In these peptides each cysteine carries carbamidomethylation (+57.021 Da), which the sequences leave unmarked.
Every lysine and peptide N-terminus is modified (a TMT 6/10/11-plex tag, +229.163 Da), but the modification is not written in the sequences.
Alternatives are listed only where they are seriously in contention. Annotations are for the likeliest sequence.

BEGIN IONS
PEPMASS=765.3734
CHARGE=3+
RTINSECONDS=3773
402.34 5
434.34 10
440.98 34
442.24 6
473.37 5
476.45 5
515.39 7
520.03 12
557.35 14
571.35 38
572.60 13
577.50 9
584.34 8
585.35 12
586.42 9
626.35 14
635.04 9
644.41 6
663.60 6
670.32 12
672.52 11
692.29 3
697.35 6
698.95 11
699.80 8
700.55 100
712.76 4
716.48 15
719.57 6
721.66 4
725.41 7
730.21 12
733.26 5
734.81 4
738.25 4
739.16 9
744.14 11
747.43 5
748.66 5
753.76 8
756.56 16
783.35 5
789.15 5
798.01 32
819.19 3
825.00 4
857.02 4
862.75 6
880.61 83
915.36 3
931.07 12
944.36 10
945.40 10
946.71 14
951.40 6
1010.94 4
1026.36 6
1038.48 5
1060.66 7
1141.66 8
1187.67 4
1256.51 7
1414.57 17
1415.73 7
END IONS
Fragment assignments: y3 (434.34) | y4 (571.35) | y6 (783.35) | y7 (880.61) | y7^2 (440.98) | y8^2 (476.45) | y9 (1038.48) | y9^2 (520.03) | y10^2 (577.50) | y11^2 (635.04) | y14^2 (798.01) | b2 (402.34) | b3 (515.39) | b5 (700.55) | b9 (1141.66) | b10 (1256.51) | b12 (1414.57) | b13^2 (756.56) | b16^2 (931.07) | b18^2 (1060.66) | b12-H2O^2 (698.95) | b13-H2O^2 (747.43) | y5 or y18^3 (670.32) | b11^2 or a5 (672.52) | b12 M+1 (1415.73)
Ranking:
#1 GDIGQPNDDDSAPLVHCVR (99%)
Elemental formula: C92[13C]4H153N28[15N]O34S; Explained intensity: 62%; Bond coverage: 12 of 18; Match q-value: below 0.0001; Protein: Huntingtin (Htt, P42859); Position in protein: 648-666; Taxon: Mus musculus; Measured neutral mass: 2293.098 Da; Order taken from the database: G1-D2, G4-Q5, P6-D8, L14-V15, C17-V18

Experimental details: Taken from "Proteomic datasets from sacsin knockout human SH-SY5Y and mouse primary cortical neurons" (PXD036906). Sampled organism(s): Mus musculus. The study asks how loss of sacsin, the protein mutated in the inherited cerebellar ataxia ARSACS, causes cellular deficits. Sacsin knockout and wild type human SH-SY5Y cells and mouse primary cortical neurons were profiled by proteome, phosphoproteome, kinome and surfaceome analyses. The single run here is a TMT-multiplexed primary neuron proteome search result that combines both genotypes. Protein digestion was performed with trypsin. Fragmentation = CID. Expect fragment mass errors of up to 0.5 m/z.